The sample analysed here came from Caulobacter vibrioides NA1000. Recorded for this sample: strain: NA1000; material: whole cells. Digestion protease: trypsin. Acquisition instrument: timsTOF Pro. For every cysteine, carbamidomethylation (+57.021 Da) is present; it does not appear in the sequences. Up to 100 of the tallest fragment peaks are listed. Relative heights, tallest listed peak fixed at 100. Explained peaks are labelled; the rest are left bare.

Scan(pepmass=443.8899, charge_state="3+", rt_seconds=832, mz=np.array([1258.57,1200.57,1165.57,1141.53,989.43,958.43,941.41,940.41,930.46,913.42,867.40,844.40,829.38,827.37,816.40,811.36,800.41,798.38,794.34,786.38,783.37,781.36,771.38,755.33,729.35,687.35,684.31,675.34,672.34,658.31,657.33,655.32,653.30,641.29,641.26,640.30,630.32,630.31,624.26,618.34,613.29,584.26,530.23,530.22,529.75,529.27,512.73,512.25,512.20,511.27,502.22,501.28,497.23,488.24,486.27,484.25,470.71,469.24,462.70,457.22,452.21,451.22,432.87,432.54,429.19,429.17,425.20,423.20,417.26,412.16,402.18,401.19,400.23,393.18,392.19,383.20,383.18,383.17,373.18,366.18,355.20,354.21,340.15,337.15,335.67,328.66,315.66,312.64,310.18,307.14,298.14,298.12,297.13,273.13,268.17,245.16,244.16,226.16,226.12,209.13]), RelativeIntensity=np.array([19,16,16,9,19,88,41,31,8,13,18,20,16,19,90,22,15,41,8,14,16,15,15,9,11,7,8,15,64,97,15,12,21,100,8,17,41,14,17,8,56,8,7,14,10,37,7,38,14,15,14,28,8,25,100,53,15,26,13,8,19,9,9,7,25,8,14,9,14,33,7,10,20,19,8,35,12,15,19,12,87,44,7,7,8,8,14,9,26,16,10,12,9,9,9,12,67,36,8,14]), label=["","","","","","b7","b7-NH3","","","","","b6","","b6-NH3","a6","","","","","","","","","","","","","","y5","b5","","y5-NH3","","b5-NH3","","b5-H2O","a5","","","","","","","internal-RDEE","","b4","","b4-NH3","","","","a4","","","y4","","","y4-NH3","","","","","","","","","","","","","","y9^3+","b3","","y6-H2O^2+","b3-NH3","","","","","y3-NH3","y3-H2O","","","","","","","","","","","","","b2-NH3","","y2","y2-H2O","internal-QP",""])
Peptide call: KRDEEWNQPK, 99%
Molecular formula: C57H88N18O19
Mass error: +0.4 ppm
Explained intensity: 51%
Source protein: Tat pathway signal sequence domain protein (CCNA_03909, A0A0H3ID02)
Protein positions: 45-54
Organism: Caulobacter vibrioides
Residues the ladder does not order: R2-D3, P9-K10